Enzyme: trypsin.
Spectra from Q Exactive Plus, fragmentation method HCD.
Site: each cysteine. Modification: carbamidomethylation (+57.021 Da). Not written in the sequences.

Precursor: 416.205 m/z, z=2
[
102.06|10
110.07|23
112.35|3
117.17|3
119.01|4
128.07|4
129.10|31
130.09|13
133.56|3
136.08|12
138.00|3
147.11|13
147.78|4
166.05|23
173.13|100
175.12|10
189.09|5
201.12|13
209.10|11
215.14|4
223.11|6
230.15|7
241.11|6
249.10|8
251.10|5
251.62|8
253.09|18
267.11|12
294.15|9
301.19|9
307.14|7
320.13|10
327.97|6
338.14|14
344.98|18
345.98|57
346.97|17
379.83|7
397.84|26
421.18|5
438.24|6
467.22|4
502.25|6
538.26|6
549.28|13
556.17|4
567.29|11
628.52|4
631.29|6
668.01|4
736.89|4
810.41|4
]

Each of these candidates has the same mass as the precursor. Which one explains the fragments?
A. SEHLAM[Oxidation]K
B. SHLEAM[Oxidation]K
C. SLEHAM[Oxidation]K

It's C: SLEHAM[Oxidation]K.

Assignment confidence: very high
Marked peaks:
147.11: y1
294.15: y2
502.25: y4
251.62: y4^2
631.29: y5
201.12: b2
467.22: b4
538.26: b5
129.10: y1-18
130.09: y1-17
230.15: y2-64
301.19: y3-64
567.29: y5-64
307.14: y5-18^2
173.13: a2
320.13: int(EHA-18)
338.14: int(EHA)
102.06: imm E
110.07: imm H